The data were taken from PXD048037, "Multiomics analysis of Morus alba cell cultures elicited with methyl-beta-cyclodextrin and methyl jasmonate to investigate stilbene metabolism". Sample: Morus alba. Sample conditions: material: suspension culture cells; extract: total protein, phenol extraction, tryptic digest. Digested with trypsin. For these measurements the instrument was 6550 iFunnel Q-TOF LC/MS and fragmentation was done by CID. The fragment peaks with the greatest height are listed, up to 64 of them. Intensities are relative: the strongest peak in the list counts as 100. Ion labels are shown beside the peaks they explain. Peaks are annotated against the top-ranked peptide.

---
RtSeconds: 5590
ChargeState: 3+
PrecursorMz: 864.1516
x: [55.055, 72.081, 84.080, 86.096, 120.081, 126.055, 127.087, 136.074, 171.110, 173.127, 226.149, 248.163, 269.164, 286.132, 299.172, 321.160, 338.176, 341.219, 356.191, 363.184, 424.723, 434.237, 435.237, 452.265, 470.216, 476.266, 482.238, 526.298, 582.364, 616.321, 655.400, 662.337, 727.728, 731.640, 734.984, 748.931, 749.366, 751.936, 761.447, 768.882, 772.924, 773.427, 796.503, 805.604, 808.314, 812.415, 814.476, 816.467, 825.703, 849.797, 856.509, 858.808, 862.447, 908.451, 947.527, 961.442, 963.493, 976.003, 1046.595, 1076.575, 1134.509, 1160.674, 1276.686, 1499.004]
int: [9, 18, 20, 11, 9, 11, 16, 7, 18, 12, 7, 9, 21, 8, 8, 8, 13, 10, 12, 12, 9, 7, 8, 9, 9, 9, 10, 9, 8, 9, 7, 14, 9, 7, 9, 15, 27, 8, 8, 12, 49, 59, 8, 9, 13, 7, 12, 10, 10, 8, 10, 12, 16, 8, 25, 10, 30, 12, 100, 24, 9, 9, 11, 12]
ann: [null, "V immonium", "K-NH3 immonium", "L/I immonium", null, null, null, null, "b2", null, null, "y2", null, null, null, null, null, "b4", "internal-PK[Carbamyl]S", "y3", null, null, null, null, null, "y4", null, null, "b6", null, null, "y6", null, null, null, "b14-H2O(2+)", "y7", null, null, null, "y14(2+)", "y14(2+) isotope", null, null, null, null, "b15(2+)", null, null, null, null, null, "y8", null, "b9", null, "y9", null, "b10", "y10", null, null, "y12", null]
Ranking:
#1 LGAVLQHEVVPK[Carbamyl]SLLTISGEIDTK | 90%
Modifications: carbamylation on K12
Elemental formula: C115H196N30O37
Calculated monoisotopic mass: 2589.4378 Da
Stretches of unproven order: L1-G2, A3-V4, L5-Q6, H7-V9, P11-K12, S13-L14, G19-E20, T23-K24